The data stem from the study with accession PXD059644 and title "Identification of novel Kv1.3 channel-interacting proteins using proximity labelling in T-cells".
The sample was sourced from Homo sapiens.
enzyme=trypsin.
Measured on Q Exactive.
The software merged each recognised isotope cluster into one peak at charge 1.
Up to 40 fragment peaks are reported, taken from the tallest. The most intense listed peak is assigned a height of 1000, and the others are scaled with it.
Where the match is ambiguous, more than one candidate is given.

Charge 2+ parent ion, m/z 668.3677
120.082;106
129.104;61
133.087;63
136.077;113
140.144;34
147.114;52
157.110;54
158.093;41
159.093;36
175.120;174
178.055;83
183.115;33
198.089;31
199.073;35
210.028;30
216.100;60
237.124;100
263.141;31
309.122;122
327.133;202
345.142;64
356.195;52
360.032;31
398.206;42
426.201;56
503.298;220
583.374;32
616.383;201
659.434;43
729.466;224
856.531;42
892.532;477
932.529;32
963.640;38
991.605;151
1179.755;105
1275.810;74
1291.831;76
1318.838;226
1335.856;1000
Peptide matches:
* ESQVYLLGTGLR 0.99
Mods: none | Formula: C59H98N16O19 | Precursor mass error: +1.1 ppm | Bond coverage: 6 of 11 | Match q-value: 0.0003 | Neutral mass: 1334.721 Da
Assignments: 175.120 [y1]; 503.298 [y5]; 616.383 [y6]; 729.466 [y7]; 892.532 [y8]; 991.605 [y9]; 345.142 [b3]; 157.110 [y1-H2O]; 158.093 [y1-NH3]; 199.073 [b2-H2O]; 327.133 [b3-H2O]; 426.201 [b4-H2O]; 198.089 [internal-SQ-H2O]; 216.100 [internal-SQ]; 263.141 [internal-VY]; 136.077 [imm Y]